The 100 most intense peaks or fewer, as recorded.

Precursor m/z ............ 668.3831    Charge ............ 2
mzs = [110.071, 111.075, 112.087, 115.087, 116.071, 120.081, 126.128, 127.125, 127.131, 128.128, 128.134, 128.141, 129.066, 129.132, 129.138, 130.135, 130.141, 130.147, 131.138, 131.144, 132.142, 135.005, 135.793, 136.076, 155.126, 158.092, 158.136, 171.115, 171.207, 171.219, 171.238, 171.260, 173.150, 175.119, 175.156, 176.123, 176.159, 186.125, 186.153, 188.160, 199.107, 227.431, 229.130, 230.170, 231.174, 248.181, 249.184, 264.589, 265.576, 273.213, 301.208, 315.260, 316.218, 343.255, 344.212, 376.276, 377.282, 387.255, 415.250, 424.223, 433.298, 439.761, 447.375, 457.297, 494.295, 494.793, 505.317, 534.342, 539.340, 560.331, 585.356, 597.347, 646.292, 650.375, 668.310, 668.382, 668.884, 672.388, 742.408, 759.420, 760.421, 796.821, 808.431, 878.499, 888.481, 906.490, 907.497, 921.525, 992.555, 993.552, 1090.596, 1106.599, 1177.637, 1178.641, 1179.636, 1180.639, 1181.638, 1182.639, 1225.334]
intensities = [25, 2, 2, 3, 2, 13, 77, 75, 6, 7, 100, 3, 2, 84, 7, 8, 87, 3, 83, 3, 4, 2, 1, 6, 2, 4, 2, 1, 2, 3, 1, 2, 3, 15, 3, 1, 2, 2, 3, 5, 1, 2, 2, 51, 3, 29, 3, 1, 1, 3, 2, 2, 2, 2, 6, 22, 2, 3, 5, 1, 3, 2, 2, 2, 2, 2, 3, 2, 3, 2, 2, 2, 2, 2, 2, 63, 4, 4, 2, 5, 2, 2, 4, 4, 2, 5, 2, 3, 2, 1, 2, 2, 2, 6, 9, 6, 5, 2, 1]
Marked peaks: 128.134 [reporter ion], 130.141 [reporter ion], 129.132 [reporter ion], 131.138 [reporter ion], 126.128 [reporter ion], 127.125 [reporter ion], 668.382 [parent++], 230.170 [whole tag], 175.119 [y1], 120.081 [imm(F)], 130.135 [reporter ion], 129.138 [reporter ion], 128.128 [reporter ion], 344.212 [b1], 127.131 [reporter ion], 906.490 [b7], 759.420 [b6], 415.250 [b2], 808.431 [y8], 668.884 [parent++ iso1], 878.499 [a7], 672.388 [b5], 158.092 [y1-NH3], 132.142 [reporter ion iso1], 231.174 [whole tag iso1], 131.144 [reporter ion], 130.147 [reporter ion], 387.255 [a2], 128.141 [reporter ion], 992.555 [y10], 585.356 [b4], 316.218 [a1], 760.421 [b6 iso1], 229.130 [y2-NH3], 907.497 [b7 iso1], 888.481 [b7-H2O], 112.087 [imm(R-NH3)], 176.123 [y1 iso1], 993.552 [y10 iso1]
What it could be:
1. [TMT6plex]-NALGSSFIAAR (confidence 99%)
Theoretical neutral mass: 1334.7509 Da; Error: +0.5 ppm; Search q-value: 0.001; Taxon: Homo sapiens; Observed mass: 1334.752 Da; Stretches of unproven order: I8-A10

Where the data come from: The analysed material came from Homo sapiens. FASP trypsin digestion, 6-plex TMT labelling, HPLC peptide fractionation, TiO2 phosphopeptide enrichment; nano-LC (EASY-nLC 1000) C18 gradient with formic acid/acetonitrile, Orbitrap Exploris 480, DDA top-15 HCD. Cleaved with trypsin. Precursor fragmentation: HCD.